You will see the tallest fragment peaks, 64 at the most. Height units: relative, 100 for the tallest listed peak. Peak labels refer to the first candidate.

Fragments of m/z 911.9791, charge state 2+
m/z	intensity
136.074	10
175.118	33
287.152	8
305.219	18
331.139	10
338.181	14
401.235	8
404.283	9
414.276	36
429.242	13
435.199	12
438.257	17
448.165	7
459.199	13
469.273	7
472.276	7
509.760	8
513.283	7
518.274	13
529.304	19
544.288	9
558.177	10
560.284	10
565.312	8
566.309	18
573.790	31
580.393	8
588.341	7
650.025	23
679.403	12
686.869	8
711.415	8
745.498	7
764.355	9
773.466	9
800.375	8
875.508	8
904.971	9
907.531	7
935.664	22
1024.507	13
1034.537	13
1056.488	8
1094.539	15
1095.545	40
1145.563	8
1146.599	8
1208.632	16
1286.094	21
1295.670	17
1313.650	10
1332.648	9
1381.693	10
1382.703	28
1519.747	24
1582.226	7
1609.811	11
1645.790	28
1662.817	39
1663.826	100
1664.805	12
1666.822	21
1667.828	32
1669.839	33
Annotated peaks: y1 +R 175.118, y2 +Y 338.181, y4 +IN 565.312, y9 1094.539, y12 +SSL 1381.693, b2 +(tmtpro)-HS 529.304, b6^2 429.242, b8 +C(cam)Q 1145.563, y3-NH3 435.199, a1 414.276, a3 588.341, imm. Y 136.074
Sequences that fit:
#1 (tmtpro)-HSSLAGC(cam)QIINYR | high, 99%
Modified residues: a TMTpro tag on the N-terminus and carbamidomethylation on C7 | Formula: C72[13C]7H128N22[15N]2O23S | Calculated monoisotopic mass: 1821.9480 Da | Precursor error: -2.4 ppm | Bond coverage: 8 of 12 | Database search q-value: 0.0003 | Source protein: Clathrin heavy chain 1 (CLTC, Q00610) | Neutral mass: 1821.944 Da

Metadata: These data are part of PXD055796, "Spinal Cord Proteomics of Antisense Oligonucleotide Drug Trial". Sample source (organism): Homo sapiens. The sample: run type: fraction series; material: spinal cord tissue; extract: high-pH reversed-phase peptide fraction; fraction: 87. Proteins were subjected to digestion with trypsin. Peptides were fragmented with HCD and the spectra were recorded on Orbitrap Astral.